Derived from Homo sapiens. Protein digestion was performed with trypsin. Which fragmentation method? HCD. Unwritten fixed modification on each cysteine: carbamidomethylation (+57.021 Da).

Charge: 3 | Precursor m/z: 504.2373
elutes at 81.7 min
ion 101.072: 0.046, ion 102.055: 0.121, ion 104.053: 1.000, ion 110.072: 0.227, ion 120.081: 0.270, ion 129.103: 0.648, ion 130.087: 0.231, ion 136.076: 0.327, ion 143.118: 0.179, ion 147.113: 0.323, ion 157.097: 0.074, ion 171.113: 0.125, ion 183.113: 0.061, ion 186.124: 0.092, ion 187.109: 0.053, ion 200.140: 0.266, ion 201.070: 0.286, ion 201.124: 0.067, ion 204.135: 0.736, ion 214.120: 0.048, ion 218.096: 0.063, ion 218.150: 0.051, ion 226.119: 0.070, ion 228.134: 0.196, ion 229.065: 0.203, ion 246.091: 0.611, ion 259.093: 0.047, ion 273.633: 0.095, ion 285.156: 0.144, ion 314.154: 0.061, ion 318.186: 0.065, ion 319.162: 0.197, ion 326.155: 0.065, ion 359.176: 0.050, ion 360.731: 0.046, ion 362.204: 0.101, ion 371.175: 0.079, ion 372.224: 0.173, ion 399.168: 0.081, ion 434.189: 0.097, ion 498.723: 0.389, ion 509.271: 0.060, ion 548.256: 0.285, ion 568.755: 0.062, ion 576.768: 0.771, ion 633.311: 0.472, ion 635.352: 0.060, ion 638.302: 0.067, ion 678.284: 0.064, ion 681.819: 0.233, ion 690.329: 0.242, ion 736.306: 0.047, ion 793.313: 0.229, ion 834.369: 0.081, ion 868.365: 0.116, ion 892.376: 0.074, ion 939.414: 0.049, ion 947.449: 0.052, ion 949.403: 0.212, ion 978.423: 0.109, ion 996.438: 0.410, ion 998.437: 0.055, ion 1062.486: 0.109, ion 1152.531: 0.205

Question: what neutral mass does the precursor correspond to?
Computed: 1509.690 Da. Method: (m/z − 1.00728) × 3.

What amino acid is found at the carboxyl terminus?
Residue: lysine (K).

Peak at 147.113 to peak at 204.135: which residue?
gap=57.022; residue=glycine (G); residue mass=57.021

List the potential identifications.
1. MNLGVGAYRDDN(+0.98)GK, 0.99

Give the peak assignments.
147.113	y1
204.135	y2
319.162	y3
434.189	y4
939.414	y8
996.438	y9
498.723	y9++
548.256	y10++
1152.531	y11
576.768	y11++
633.311	y12++
690.329	y13++
246.091	b2
359.176	b3
129.103	y1-H2O
130.087	y1-NH3
186.124	y2-H2O
187.109	y2-NH3
978.423	y9-H2O
681.819	y13-NH3++
229.065	b2-NH3
399.168	b4-NH3
218.096	a2
143.118	internal-LG-CO
157.097	internal-GV
171.113	internal-LG
200.140	internal-NL-CO
214.120	internal-GVG
228.134	internal-NL
285.156	internal-NLG
104.053	M immonium
136.076	Y immonium

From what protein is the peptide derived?
Aspartate aminotransferase, mitochondrial (GOT2, P00505), residues 60 to 73.